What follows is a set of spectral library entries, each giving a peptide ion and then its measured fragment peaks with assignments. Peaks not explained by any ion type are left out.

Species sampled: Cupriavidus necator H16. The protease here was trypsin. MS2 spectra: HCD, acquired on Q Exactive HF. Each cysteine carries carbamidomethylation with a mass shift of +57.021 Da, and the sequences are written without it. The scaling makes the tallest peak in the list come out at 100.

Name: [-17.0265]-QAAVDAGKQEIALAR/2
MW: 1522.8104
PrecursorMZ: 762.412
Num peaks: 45
143.118 11 internal-AV-CO
171.113 7 internal-AV
175.119 32 y1
186.124 12 internal-GK
215.103 7 internal-VD
226.118 8 a3
246.156 16 y2
254.114 9 b3
257.160 5 internal-KQ
286.140 24 internal-AVD
325.187 53 a4
343.162 4 internal-VDAG
353.182 44 b4
359.240 15 y3
430.277 38 y4
464.783 9 y8 2+
468.209 54 b5
493.293 14 y9 2+
519.807 4 y10-H2O 2+
520.299 6 y10-NH3 2+
528.812 100 y10 2+
539.246 13 b6
543.362 24 y5
577.813 6 y11-NH3 2+
586.326 45 y11 2+
596.266 5 b7
627.350 5 y12-NH3 2+
635.859 22 y12 2+
671.379 13 y13 2+
672.404 37 y6
706.349 4 b8-H2O
753.408 24 precursor-H2O 2+
753.903 28 precursor-NH3 2+
783.439 6 y7-NH3
800.463 80 y7
834.406 4 b9-H2O
852.420 8 b9
928.559 19 y8
981.462 8 b10
985.579 78 y9
1056.616 43 y10
1094.556 5 b11
1154.621 5 y11-NH3
1165.589 4 b12
1171.643 74 y11
How sure: confident, 99%

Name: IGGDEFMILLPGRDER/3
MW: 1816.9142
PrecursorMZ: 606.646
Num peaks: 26
143.118 7 a2
171.113 13 b2
175.119 14 y1
228.134 4 b3
230.077 2 internal-GGD
245.077 2 internal-DE
302.098 2 internal-GDE
343.162 3 b4
359.120 3 internal-GGDE
365.185 3 y6 2+
421.727 3 y7 2+
478.270 5 y8 2+
534.812 8 y9 2+
600.333 10 y10 2+
673.866 14 y11 2+
712.337 7 y6-NH3
729.367 7 y6
729.881 2 y12-NH3 2+
738.388 17 y12 2+
750.312 2 b7
795.900 5 y13 2+
824.412 26 y14 2+
842.450 2 y7
852.923 100 y15 2+
938.507 3 y8-NH3
955.530 2 y8
How sure: confident, 99%

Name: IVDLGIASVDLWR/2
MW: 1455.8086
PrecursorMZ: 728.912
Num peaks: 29
143.118 13 internal-LG-CO
157.134 22 internal-IA-CO
159.092 12 imm. W
171.113 11 internal-LG
175.119 37 y1
185.129 14 internal-IA
185.165 82 a2
201.124 18 internal-DL-CO
213.160 44 b2
229.119 13 internal-DL
242.150 7 internal-GIA
284.196 10 internal-LGI
286.139 20 internal-DLG
328.187 84 b3
361.199 9 y2
371.230 8 internal-IASV
385.208 11 internal-VDLG
399.223 21 internal-DLGI
470.298 7 a5
474.282 23 y3
498.293 20 b5
589.311 14 y4
688.377 11 y5
775.410 42 y6
846.447 94 y7
959.530 31 y8
1016.553 100 y9
1129.636 19 y10
1244.665 64 y11
How sure: confident, 99%

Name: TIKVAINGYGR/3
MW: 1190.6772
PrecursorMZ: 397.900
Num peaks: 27
84.081 22 imm. K-NH3
86.097 100 imm. L/I
87.056 12 imm. N
136.076 9 imm. Y
143.118 11 internal-VA-CO
157.134 4 internal-AI-CO
171.113 6 internal-VA
175.119 9 y1
185.129 4 internal-AI
187.144 41 a2
215.114 5 y2-NH3
215.139 5 b2
232.140 21 y2
299.208 5 internal-KVA
395.204 6 y3
412.293 4 internal-IKVA
424.291 4 b4-H2O
442.303 5 b4
452.226 26 y4
489.279 5 y9 2+
513.340 16 b5
549.242 18 y5-NH3
566.269 25 y5
679.353 3 y6
733.363 4 y7-NH3
750.390 7 y7
849.459 4 y8
How sure: confident, 99%

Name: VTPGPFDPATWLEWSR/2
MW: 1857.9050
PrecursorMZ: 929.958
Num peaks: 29
155.082 8 internal-PG
159.092 4 imm. W
173.129 6 a2
175.119 9 y1
201.124 9 b2
217.134 4 internal-PF-CO
245.128 4 internal-PF
262.152 3 y2
274.119 16 internal-WS
360.155 13 internal-PFD
399.204 5 internal-PGPF
417.177 8 internal-GPFD
448.230 6 y3
514.230 52 internal-PGPFD
577.273 5 y4
690.359 5 y5
752.865 14 y12 2+
781.374 7 y13 2+
829.902 77 y14 2+
876.431 6 y6
880.426 7 y15 2+
977.485 6 y7
1048.521 4 y8
1145.575 100 y9
1260.601 14 y10
1407.669 4 y11
1504.723 7 y12
1561.743 7 y13
1658.796 6 y14
How sure: confident, 99%

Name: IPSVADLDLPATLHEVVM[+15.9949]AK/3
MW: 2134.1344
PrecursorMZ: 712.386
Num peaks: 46
147.113 32 y1
157.097 17 internal-PS-CO
159.113 20 internal-SV-CO
167.082 20 internal-PS-H2O
171.113 13 internal-VA
183.149 40 a2
185.092 36 internal-PS
187.108 15 internal-SV
200.140 15 y2-H2O
201.124 20 y2-NH3
211.144 31 b2
215.139 12 internal-TL
218.150 33 y2
229.118 23 internal-DL
266.150 31 internal-PSV-H2O
284.161 31 internal-PSV
298.176 22 b3
301.187 14 y3-CH4SO
344.145 24 internal-DLD
355.197 27 internal-PSVA
365.185 13 y3
415.181 33 internal-ADLD
415.214 25 y7 2+
470.225 23 internal-PSVAD
522.281 15 y9 2+
574.327 22 y11-CH4SO 2+
583.315 12 b6
606.326 77 y11 2+
662.868 38 y12 2+
674.691 71 y19 3+
692.366 27 y6
720.378 21 y13 2+
776.924 23 y14 2+
811.417 31 b8
829.424 44 y7
834.436 31 y15 2+
869.956 41 y16 2+
919.495 17 y17 2+
924.505 14 b9
942.506 15 y8
963.006 31 y18 2+
1011.537 13 y19 2+
1043.555 20 y9
1114.593 13 y10
1147.647 40 y11-CH4SO
1211.646 100 y11
How sure: confident, 99%